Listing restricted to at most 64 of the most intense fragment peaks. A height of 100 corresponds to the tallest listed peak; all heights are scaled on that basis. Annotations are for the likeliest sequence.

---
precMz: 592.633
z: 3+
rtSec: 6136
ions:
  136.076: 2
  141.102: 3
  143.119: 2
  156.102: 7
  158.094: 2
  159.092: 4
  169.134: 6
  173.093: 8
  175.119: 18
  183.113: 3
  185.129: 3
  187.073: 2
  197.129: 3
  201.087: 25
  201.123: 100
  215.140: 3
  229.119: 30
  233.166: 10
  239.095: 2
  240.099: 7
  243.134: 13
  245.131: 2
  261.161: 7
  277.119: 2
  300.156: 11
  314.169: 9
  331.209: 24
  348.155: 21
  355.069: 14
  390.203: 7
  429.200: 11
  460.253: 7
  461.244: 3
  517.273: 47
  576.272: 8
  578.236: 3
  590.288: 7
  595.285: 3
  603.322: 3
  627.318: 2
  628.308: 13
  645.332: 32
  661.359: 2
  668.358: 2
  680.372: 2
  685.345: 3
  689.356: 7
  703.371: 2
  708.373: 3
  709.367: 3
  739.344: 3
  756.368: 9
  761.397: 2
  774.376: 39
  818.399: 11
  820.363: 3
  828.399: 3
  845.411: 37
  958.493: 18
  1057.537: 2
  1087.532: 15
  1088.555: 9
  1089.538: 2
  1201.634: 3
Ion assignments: y1+ 175.119; y3+ 331.209; y4+ 460.253; y5+ 517.273; y6+ 645.332; y7+ 774.376; y8+ 845.411; y9+ 958.493; y10+ 1087.532; b2+ 229.119; b3+ 300.156; b4+ 429.200; b5+ 576.272; b6+ 689.356; b7+ 818.399; y1-NH3+ 158.094; y6-H2O+ 627.318; y6-NH3+ 628.308; y6-H2O++ 314.169; y7-H2O+ 756.368; y8-NH3+ 828.399; a2+ 201.123; a6+ 661.359; int. AE-CO 173.093; int. IA 185.129; int. GE 187.073; int. AE 201.087; int. LE-CO 215.140; int. FL-CO 233.166; int. LE 243.134; int. FL 261.161; int. EF 277.119; int. AEF 348.155; int. EFL 390.203
Best hit: DIAEFLELAEQGEGVR, probability 99%
PTMs: none
Intensity explained: 83%
Bonds covered: 13 of 15
Source protein: Heat-inducible transcription repressor HrcA (hrcA, A1AXY2)
Species: Paracoccus denitrificans

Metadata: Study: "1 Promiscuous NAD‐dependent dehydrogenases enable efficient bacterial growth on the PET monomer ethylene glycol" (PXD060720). The sample was prepared from Paracoccus denitrificans SD1. Conditions of this sample: material: cells. Enzyme: trypsin. Fragmentation: HCD; instrument: Orbitrap Exploris 480.